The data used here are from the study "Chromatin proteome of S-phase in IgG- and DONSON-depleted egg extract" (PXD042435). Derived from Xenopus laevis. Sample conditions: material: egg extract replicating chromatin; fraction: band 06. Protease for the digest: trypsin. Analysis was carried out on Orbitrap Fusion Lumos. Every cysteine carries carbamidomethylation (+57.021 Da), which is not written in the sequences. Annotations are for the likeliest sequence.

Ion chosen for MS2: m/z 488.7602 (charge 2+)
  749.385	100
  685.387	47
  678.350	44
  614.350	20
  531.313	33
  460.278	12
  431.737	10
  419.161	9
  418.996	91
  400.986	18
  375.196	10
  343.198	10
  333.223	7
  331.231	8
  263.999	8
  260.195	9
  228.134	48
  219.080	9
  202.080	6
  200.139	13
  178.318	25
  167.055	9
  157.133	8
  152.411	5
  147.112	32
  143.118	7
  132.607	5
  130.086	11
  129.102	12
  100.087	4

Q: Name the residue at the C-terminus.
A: Lysine (K).

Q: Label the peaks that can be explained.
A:
mz,ion
749.39,y7
228.13,b3
685.39,y7-CH4SO
678.35,y6
531.31,y5
147.11,y1
614.35,y6-CH4SO
200.14,a3
460.28,y4
129.10,y1-H2O
130.09,y1-NH3
343.20,y7-CH4SO²⁺
375.20,y7²⁺
431.74,y8²⁺
260.20,y2
219.08,internal-AM(+15.99)
419.16,internal-AM(+15.99)AE
331.23,y3

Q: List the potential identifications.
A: GGIAM(+15.99)AEALK, probability 0.99

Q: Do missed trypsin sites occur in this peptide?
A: Count: 0.

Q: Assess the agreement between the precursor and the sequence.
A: A theoretical m/z of 488.7602 puts the error at -0.1 ppm.